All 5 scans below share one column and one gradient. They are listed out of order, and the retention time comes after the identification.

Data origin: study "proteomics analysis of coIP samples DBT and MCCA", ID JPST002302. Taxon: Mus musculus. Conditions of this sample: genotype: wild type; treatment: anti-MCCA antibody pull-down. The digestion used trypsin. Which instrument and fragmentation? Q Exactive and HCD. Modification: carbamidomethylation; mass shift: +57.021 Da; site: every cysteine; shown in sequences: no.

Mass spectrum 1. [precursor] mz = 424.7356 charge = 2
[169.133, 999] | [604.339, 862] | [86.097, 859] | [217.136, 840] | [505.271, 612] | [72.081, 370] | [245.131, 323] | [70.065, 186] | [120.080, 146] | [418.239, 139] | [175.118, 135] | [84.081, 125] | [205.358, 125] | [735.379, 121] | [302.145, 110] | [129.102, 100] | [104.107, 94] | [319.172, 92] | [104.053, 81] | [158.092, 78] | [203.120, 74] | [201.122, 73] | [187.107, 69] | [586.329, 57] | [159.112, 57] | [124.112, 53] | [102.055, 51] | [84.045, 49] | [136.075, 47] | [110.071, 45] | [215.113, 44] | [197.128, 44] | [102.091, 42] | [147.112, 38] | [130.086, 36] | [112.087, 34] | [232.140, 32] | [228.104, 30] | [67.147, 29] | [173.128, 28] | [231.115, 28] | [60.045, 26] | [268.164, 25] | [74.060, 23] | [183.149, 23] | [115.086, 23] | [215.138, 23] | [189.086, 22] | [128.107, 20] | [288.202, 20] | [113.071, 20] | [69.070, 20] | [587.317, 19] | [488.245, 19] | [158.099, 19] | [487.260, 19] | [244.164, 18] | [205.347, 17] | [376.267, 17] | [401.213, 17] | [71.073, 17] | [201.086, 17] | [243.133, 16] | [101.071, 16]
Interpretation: LMVSVSGR, 0.99
Ion assignments: y6 = 604.339, imm(L/I) = 86.097, a2 = 217.136, y5 = 505.271, imm(V) = 72.081, b2 = 245.131, y4 = 418.239, y1 = 175.118, y7 = 735.379, y3-NH3 = 302.145, y3 = 319.172, imm(M) = 104.053, y1-NH3 = 158.092, internal-MV-CO = 203.120, internal-VS = 187.107, y6-H2O = 586.329, internal-VS-CO = 159.112, y2-NH3 = 215.113, imm(R-NH3) = 112.087, y2 = 232.140, internal-MV = 231.115, imm(S) = 60.045, y6-NH3 = 587.317, y5-NH3 = 488.245, y5-H2O = 487.260, y4-NH3 = 401.213
Elution time: 13.6 minutes

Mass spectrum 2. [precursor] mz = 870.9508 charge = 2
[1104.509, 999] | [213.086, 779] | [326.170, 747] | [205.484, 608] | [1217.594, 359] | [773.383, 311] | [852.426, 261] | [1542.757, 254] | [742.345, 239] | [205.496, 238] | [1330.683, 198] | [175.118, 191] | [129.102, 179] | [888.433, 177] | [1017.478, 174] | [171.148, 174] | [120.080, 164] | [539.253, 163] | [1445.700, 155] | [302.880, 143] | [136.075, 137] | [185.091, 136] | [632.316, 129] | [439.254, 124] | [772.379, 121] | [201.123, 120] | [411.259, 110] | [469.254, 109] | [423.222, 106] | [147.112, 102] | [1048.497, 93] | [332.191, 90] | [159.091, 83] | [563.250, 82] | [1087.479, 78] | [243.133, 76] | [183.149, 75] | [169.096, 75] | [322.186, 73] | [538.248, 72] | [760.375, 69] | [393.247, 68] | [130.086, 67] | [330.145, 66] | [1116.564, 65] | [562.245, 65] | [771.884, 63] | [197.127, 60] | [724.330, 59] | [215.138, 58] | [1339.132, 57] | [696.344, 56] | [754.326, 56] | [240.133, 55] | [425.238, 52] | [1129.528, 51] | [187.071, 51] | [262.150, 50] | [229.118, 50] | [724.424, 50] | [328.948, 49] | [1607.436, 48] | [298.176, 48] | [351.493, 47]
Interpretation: VVPDLISEQQYFFR, 0.99
Ion assignments: y8 = 1104.509, internal-PDL = 326.170, y9 = 1217.594, y12 = 1542.757, y10 = 1330.683, y1 = 175.118, y6 = 888.433, y7 = 1017.478, a2 = 171.148, imm(F) = 120.080, y11 = 1445.700, imm(Y) = 136.075, y4 = 632.316, internal-PDLI = 439.254, y3 = 469.254, y8-NH3 = 1087.479, y2 = 322.186, y5 = 760.375, y12 2+ = 771.884, internal-VPDL = 425.238, b7 = 724.424
Elution time: 33.3 minutes

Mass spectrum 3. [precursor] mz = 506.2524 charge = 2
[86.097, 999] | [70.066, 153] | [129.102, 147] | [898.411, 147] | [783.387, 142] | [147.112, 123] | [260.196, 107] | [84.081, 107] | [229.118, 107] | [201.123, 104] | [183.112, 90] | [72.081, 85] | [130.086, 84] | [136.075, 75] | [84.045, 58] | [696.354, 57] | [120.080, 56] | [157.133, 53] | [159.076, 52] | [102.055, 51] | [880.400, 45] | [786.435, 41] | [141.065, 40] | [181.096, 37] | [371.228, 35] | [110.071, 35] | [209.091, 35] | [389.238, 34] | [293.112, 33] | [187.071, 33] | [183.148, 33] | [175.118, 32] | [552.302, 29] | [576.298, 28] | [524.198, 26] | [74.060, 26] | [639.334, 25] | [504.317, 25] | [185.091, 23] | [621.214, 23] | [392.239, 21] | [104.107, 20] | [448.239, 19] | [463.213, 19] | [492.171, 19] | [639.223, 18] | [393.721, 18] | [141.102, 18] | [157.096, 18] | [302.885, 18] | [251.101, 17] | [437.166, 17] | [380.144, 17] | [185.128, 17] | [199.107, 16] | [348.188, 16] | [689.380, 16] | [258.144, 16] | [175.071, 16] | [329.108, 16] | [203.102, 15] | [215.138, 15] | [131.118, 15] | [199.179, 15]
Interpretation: LN[Deamidated]SGSYELK, 0.99
Ion assignments: imm(L/I) = 86.097, y1-H2O = 129.102, y8 = 898.411, y7 = 783.387, y1 = 147.112, y2 = 260.196, imm(K-NH3) = 84.081, b2 = 229.118, a2 = 201.123, y1-NH3 = 130.086, imm(Y) = 136.075, imm(E-H2O) = 84.045, y6 = 696.354, imm(E) = 102.055, y8-H2O = 880.400, y3-H2O = 371.228, y3 = 389.238, internal-YE = 293.112, y4 = 552.302, y5 = 639.334, internal-SY = 251.101, internal-GSYE = 437.166, internal-SYE = 380.144
Elution time: 13.4 minutes

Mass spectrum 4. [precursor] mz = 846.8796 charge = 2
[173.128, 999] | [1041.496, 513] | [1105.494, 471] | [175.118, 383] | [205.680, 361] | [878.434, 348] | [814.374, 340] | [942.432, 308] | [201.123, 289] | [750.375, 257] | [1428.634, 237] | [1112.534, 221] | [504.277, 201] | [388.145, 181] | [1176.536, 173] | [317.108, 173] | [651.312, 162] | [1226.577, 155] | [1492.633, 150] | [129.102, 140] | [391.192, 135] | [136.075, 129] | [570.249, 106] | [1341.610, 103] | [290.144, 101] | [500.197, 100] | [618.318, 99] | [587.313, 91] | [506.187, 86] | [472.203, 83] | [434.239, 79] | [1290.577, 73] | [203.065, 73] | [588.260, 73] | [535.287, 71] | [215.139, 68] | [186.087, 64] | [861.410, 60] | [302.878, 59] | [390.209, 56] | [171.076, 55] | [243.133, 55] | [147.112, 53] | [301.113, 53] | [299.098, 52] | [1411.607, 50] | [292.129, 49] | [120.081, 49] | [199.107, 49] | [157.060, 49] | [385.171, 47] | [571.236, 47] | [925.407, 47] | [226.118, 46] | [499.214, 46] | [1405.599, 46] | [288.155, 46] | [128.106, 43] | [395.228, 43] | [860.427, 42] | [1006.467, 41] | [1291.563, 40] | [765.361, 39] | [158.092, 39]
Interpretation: SISDNAYQYM[Oxidation]LTDR, 0.99
Ion assignments: a2 = 173.128, y8-CH4SO = 1041.496, y8 = 1105.494, y1 = 175.118, y7-CH4SO = 878.434, y6 = 814.374, y7 = 942.432, b2 = 201.123, y6-CH4SO = 750.375, y12-CH4SO = 1428.634, y9-CH4SO = 1112.534, y4 = 504.277, internal-SDNA = 388.145, y9 = 1176.536, internal-SDN = 317.108, y5 = 651.312, y10-CH4SO = 1226.577, y12 = 1492.633, y3 = 391.192, imm(Y) = 136.075, b6-H2O = 570.249, y11-CH4SO = 1341.610, y2 = 290.144, b5-NH3 = 500.197, y5-CH4SO = 587.313, y10 = 1290.577, internal-SD = 203.065, b6 = 588.260, internal-LT = 215.139, internal-NA = 186.087, internal-DNA = 301.113, internal-SDN-H2O = 299.098, internal-YQ = 292.129, b4-H2O = 385.171, b6-NH3 = 571.236, y7-NH3 = 925.407, b5-H2O = 499.214, y11 = 1405.599, b3 = 288.155, y1-NH3 = 158.092
Elution time: 19.7 minutes

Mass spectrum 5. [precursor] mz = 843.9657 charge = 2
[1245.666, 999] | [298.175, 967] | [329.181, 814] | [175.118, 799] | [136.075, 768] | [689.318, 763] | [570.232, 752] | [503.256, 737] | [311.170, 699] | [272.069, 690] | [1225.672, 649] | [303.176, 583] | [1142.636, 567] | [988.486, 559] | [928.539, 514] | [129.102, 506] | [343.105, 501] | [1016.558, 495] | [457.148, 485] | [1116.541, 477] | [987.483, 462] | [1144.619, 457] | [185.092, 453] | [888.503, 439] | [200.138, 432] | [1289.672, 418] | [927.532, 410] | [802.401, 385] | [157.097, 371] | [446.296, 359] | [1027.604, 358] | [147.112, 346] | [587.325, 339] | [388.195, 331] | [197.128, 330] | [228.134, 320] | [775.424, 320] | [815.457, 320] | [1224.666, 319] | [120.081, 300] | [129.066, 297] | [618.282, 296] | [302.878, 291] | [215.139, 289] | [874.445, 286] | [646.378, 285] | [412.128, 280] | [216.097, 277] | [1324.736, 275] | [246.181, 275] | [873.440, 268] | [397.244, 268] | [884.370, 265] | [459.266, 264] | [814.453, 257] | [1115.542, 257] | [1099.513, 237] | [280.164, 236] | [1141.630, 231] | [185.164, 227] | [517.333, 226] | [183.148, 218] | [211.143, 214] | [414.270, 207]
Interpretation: ITNLTQQLEQ[Deamidated]ASIVK, 0.99
Ion assignments: y11 = 1245.666, b3 = 329.181, b3-H2O = 311.170, y1-H2O = 129.102, y9 = 1016.558, y10 = 1144.619, y8 = 888.503, y4 = 446.296, y1 = 147.112, b2-H2O = 197.128, y7 = 775.424, b2 = 215.139, y6 = 646.378, y2 = 246.181, y5 = 517.333
Elution time: 27.5 minutes